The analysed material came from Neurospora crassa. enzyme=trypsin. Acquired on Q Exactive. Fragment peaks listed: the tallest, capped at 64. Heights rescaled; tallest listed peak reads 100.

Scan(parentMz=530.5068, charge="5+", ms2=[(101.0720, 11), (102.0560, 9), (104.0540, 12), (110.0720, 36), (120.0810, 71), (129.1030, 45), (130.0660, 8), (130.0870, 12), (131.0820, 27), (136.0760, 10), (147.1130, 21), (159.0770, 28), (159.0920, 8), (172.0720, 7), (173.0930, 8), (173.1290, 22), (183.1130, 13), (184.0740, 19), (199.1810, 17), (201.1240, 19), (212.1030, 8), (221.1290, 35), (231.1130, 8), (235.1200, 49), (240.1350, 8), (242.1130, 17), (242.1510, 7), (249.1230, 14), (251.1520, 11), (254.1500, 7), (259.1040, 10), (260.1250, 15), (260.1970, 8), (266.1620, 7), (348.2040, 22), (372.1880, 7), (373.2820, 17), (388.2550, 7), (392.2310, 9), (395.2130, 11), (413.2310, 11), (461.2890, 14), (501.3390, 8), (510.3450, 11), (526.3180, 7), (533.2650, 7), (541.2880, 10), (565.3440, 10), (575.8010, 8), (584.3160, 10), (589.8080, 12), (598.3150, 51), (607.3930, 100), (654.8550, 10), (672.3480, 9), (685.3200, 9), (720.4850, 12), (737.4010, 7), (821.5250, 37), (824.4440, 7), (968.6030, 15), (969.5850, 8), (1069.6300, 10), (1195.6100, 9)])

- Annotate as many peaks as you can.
  147.1130	y1
260.1970	y2
373.2820	y3
510.3450	y4
607.3930	y5
720.4850	y6
821.5250	y7
968.6030	y8
1069.6300	y9
266.1620	b2
413.2310	b3
737.4010	b6
824.4440	b7
541.2880	b10^2+
1195.6100	b11
598.3150	b11^2+
654.8550	b12^2+
129.1030	y1-H2O
130.0870	y1-NH3
526.3180	y9-H2O^2+
395.2130	b3-H2O
589.8080	b11-NH3^2+
131.0820	internal-SA-CO
159.0770	internal-SA
172.0720	internal-GN
173.0930	internal-AT
173.1290	internal-LS-CO
183.1130	internal-LS-H2O
201.1240	internal-LS
212.1030	internal-PN
221.1290	internal-TF-CO
231.1130	internal-TF-H2O
235.1200	internal-PH
242.1130	internal-SAT-H2O
249.1230	internal-TF
251.1520	internal-HL
259.1040	internal-SGN
260.1250	internal-SAT
348.2040	internal-IPH
372.1880	internal-LSGN
461.2890	internal-IPHL
110.0720	H immonium
120.0810	F immonium

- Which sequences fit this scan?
  HKFPNLSLSGNIISATFTIPHLLK
Assignment confidence: secure

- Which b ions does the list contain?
  b2, b3, b6, b7, b10, b11 and b12.

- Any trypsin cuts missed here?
  The chain stayed uncut after K2, which makes 1.

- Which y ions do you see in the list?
  y1, y2, y3, y4, y5, y6, y7, y8 and y9.

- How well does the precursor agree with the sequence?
  Theory gives m/z 530.5043; the error is then +4.8 ppm.